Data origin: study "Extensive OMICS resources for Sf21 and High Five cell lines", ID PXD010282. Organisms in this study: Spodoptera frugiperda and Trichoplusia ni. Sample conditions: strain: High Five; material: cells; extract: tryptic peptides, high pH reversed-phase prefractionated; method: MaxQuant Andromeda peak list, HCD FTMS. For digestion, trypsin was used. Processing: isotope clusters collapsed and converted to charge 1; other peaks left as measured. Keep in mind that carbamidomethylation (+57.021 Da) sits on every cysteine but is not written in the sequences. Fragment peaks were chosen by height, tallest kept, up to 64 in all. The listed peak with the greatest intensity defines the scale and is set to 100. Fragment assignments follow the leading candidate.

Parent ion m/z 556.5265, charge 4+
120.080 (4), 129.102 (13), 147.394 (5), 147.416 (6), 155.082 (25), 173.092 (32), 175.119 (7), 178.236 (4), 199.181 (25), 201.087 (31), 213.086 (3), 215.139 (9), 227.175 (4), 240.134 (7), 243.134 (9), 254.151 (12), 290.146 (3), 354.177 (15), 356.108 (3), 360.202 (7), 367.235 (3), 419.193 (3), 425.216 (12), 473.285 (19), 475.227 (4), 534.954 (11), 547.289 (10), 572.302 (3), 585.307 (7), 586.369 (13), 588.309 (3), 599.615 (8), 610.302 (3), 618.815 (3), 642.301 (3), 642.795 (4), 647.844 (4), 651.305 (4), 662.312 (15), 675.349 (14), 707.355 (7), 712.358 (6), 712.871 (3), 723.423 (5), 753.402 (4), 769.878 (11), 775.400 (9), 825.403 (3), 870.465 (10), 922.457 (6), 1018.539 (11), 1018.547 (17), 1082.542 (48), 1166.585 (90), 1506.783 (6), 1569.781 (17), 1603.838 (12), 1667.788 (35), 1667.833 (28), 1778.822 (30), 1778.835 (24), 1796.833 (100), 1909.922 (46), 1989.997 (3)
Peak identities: {"175.12": "y1 +R", "290.15": "y2 +D", "419.19": "y3 +E", "547.29": "y4 +K", "662.31": "y5 +D", "775.40": "y6 +I", "922.46": "y7 +F", "1166.59": "y9 +PF", "647.84": "y10^2+ +K", "712.36": "y11^2+ +E", "769.88": "y12^2+ +D", "1667.79": "y13 +E", "1796.83": "y14 +E", "599.62": "y14^3+", "1909.92": "y15 +I", "201.09": "b2 +AE", "825.40": "y13-18^2+", "1778.82": "y14-18", "173.09": "a2", "199.18": "internal-LI-28", "215.14": "internal-EL-28", "227.18": "internal-LI", "243.13": "internal-EL", "120.08": "immonium F"}
Top candidate: AELIEEDEKPFFIDKEDR
Confidence in the match: 99%
Competing matches: nothing close
Modified residues: none | Molecular formula: C99H151N23O35 | Precursor mass error: +1.2 ppm | Bonds covered: 15 of 17 | From protein: Deoxynucleotidyltransferase terminal-interacting protein 2 (LOC113494537, A0A7E5VK73) | Location: 17-34 | Observed mass: 2222.077 Da | Order not shown by the fragments: A1-E2, P10-F11